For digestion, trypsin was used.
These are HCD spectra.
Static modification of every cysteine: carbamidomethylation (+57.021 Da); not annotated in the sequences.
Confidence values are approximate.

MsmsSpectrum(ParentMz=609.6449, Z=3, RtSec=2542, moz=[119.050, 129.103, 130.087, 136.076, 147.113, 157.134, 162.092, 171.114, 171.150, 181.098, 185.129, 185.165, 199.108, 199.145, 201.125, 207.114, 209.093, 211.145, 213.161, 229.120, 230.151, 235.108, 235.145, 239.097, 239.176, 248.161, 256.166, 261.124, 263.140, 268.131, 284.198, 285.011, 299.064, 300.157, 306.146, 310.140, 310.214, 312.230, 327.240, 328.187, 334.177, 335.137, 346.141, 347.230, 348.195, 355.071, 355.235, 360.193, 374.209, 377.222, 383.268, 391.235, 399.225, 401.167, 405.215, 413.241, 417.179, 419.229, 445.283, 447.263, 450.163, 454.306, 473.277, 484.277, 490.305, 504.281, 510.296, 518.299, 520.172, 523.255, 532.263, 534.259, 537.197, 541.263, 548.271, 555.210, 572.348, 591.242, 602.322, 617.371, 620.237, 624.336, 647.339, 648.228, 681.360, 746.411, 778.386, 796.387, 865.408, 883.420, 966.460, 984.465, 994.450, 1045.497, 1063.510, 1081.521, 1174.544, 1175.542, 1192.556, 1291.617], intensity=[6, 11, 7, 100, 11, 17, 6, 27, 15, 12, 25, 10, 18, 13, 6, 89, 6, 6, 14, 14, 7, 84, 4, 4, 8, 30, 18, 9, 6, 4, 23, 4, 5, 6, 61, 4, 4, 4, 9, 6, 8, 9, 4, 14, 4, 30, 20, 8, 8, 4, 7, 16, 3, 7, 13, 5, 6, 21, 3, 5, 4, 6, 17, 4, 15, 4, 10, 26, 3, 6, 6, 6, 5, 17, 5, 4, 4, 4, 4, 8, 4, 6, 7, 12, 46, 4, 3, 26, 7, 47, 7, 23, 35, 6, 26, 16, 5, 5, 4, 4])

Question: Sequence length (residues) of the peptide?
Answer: Peptide length = 17 residues.

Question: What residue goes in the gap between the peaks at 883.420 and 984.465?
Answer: The spacing comes out at 101.045. That corresponds to threonine (T), residue mass 101.048.

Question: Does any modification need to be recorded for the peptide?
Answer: Modifications to report: none.

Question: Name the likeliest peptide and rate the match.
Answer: YAALVVEPTSDGNYVTK
Estimated probability: 99%

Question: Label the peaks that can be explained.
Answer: y1 +K (147.113), y2 +T (248.161), y3 +V (347.230), y4 +Y (510.296), y5 +N (624.336), y6 +G (681.360), y7 +D (796.387), y8 +S (883.420), y9 +T (984.465), y10 +P (1081.521), y10(2+) (541.263), b2 +YA (235.108), b3 +A (306.146), b4 +L (419.229), b5 +V (518.299), b6 +V (617.371), b7 +E (746.411), y1-H2O (129.103), y1-NH3 (130.087), y2-H2O (230.151), y8-H2O (865.408), y9-H2O (966.460), y10-H2O (1063.510), y10-H2O(2+) (532.263), y11-H2O (1192.556), y12-H2O (1291.617), a2 (207.114), a4 (391.235), a5 (490.305), int(AL-CO) (157.134), int(PT-CO) (171.114), int(VV-CO) (171.150), int(PT-H2O) (181.098), int(AL) (185.129), int(LV-CO) (185.165), int(PT) (199.108), int(VV) (199.145), int(VT) (201.125), int(LV) (213.161), int(VE) (229.120), int(YV-CO) (235.145), int(AAL) (256.166), int(YV) (263.140), int(ALV) (284.198), int(LVV) (312.230), int(VVE) (328.187), int(GNY) (335.137), int(AALV) (355.235), int(ALVV) (383.268), int(PTSD) (401.167), int(DGNY) (450.163), imm. Y (136.076)

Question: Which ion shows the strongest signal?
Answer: Assignment for m/z 136.076: imm. Y, i.e. the immonium ion of tyrosine.

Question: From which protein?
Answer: DNA polymerase alpha catalytic subunit (POLA1, P09884), residues 1055 to 1071.